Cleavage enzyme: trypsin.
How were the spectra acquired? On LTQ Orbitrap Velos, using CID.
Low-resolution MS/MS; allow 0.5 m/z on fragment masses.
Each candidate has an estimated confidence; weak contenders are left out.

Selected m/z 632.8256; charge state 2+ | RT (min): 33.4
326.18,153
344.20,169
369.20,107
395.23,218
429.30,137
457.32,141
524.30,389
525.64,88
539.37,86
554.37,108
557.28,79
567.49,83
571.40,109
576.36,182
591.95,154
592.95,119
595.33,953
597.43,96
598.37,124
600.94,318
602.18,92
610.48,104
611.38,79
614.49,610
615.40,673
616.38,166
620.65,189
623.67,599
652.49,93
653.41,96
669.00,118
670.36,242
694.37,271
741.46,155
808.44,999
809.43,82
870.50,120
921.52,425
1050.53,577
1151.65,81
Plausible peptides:
1. ITEINVAETM[Oxidation]K, very high
Mods: oxidation on M10
Chemical formula: C53H93N13O20S
Theoretical neutral mass: 1263.6381 Da
Precursor mass error: -1.1 ppm
Explained intensity: 67%
Bond coverage: 8 of 10
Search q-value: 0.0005
Precursor neutral mass: 1263.637 Da
Order taken from the database: T9-K11
Assignments:
m/z 326.18: b_3-H2O
m/z 344.20: b_3
m/z 395.23: y_3
m/z 429.30: a_4
m/z 457.32: b_4
m/z 524.30: y_4
m/z 554.37: b_5-NH3
m/z 567.49: y_10-H2O 2+
m/z 571.40: b_5
m/z 576.36: y_10 2+
m/z 595.33: y_5
m/z 623.67: precursor-H2O 2+
m/z 652.49: b_6-H2O
m/z 653.41: b_6-NH3
m/z 670.36: b_6
m/z 694.37: y_6
m/z 741.46: b_7
m/z 808.44: y_7
m/z 809.43: y_7 M+1
m/z 870.50: b_8
m/z 921.52: y_8
m/z 1050.53: y_9
m/z 1151.65: y_10